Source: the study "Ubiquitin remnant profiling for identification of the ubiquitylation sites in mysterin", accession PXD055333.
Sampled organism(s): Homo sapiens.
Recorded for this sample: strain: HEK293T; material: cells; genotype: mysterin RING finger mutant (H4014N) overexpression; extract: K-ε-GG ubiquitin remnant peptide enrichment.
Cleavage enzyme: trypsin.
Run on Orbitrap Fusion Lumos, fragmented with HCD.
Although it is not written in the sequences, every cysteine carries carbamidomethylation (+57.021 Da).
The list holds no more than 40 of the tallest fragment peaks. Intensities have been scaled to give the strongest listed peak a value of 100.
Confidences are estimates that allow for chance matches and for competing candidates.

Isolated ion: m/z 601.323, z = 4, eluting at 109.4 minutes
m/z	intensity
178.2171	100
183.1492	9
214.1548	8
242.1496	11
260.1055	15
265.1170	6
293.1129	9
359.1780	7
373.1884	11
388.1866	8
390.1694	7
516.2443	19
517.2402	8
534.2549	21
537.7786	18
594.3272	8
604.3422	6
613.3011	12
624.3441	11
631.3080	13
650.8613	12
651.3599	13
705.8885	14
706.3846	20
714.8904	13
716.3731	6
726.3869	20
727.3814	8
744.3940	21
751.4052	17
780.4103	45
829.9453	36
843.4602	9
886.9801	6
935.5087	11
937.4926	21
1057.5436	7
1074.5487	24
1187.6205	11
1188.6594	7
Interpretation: QLYEPLVMQLIHWFTNNKK
Assignment confidence: secure
Elemental formula: C113H172N28O28S
Theoretical neutral mass: 2401.2617 Da
Cleavages seen: 12 of 18
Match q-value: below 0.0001
From protein: DNA-dependent protein kinase catalytic subunit (PRKDC, P78527)
Protein positions: 982-1000
Species: Homo sapiens
Observed mass: 2401.263 Da
Stretches of unproven order: Q1-L2, Y3-E4, T15-K19
Labelled peaks: 214.1548: a2; 242.1496: b2; 260.1055: internal-MQ; 265.1170: internal-YE-CO; 293.1129: internal-YE; 373.1884: internal-MQL; 388.1866: b3-NH3; 516.2443: b4-H2O; 534.2549: b4; 537.7786: y8 2+; 604.3422: y5; 613.3011: b5-H2O; 631.3080: b5; 650.8613: y10 2+; 651.3599: y10 2+ iso1; 705.8885: y11-H2O 2+; 706.3846: y11-H2O 2+ iso1; 714.8904: y11 2+; 726.3869: b6-H2O; 744.3940: b6; 751.4052: y6; 780.4103: y12 2+; 829.9453: y13 2+; 843.4602: b7; 937.4926: y7; 1074.5487: y8; 1187.6205: y9